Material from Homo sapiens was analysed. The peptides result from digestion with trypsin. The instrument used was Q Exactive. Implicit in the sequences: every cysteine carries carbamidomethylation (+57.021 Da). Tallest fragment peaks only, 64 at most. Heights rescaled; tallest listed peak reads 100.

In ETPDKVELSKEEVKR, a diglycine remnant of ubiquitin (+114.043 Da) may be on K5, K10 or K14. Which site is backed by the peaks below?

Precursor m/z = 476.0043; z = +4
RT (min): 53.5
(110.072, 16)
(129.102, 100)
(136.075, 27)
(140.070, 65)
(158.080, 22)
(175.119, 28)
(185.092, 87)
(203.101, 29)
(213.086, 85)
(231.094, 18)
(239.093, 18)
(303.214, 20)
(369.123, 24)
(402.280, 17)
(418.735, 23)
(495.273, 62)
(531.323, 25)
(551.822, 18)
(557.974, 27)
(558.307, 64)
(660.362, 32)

For y2 at 303.214, y4 at 531.323 and y5 at 660.362, K10 gives a match and placement on K14 gives none. Fits K10, not K5: y7 2+ at 495.273 and y8 2+ at 551.822. The modification is placed on K10, which gives ETPDKVELSK[GG]EEVKR.

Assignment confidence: almost certain
Assigned peaks: 175.12 = y1; 203.10 = a2; 213.09 = b2-H2O; 231.09 = b2; 303.21 = y2; 402.28 = y3; 495.27 = y7 2+; 531.32 = y4; 551.82 = y8 2+; 660.36 = y5